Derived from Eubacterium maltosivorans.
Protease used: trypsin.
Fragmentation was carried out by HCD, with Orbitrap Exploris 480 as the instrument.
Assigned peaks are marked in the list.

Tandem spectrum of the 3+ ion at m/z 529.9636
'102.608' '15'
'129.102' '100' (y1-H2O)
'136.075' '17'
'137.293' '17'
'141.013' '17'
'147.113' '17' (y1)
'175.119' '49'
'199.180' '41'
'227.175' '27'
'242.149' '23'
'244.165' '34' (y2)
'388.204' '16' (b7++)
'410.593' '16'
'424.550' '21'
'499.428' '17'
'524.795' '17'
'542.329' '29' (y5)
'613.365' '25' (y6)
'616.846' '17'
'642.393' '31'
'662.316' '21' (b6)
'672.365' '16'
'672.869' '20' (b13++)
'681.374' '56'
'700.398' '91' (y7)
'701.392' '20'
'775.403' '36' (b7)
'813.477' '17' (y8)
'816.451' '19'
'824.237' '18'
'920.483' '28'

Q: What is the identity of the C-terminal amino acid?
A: K = lysine.

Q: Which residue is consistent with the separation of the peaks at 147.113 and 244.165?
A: For a gap of 97.052, the match is proline (P), with residue mass 97.053.

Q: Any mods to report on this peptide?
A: Reportable modification: yes; oxidation on M4.

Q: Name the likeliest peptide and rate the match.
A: TKEM[Oxidation]VGILSAINAPK (confidence 99%)